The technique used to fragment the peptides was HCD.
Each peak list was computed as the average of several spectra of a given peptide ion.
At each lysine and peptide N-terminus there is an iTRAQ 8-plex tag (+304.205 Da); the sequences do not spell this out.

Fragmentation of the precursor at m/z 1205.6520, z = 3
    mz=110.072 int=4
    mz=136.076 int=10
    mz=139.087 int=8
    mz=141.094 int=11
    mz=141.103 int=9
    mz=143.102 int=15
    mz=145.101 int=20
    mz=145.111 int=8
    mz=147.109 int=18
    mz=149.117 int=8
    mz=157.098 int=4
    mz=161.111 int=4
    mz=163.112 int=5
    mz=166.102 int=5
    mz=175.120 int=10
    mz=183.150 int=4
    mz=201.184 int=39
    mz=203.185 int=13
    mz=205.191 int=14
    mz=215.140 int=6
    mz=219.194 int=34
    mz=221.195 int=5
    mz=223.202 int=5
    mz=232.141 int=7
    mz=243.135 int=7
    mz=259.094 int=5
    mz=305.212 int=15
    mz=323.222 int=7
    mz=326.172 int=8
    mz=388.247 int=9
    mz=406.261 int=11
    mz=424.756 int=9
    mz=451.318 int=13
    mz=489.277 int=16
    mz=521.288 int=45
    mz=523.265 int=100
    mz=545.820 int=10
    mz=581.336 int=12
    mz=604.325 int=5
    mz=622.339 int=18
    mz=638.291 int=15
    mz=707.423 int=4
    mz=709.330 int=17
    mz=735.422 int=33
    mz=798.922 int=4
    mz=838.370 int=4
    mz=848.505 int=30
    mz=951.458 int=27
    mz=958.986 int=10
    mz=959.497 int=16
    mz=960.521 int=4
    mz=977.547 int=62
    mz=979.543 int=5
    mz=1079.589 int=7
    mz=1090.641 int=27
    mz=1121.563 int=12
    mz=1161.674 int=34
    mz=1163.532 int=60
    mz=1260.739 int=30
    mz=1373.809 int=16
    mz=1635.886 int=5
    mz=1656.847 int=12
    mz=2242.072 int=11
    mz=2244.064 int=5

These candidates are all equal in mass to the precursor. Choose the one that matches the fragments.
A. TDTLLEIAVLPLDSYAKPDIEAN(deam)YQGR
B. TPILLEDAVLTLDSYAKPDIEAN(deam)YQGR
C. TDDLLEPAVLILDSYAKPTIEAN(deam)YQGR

Best fit: A
Matched b and y ion counts: 20 for A, 10 for B and 9 for C.

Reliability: 0.99
Explained peaks: {"y1": 175.12, "y2": 232.14, "y4": 523.27, "y5": 638.29, "y6": 709.33, "y7": 838.37, "y8": 951.46, "y10": 1163.53, "y14++": 958.99, "y17++": 1121.56, "b1": 406.26, "b2": 521.29, "b3": 622.34, "b4": 735.42, "b5": 848.51, "b6": 977.55, "b7": 1090.64, "b8": 1161.67, "b9": 1260.74, "b10": 1373.81, "b3-H2O": 604.33, "a4": 707.42, "TL internal": 215.14, "LE internal": 243.14, "PLD internal": 326.17, "Y immonium": 136.08, "tag ion": 305.21, "y14++ isotope": 959.50}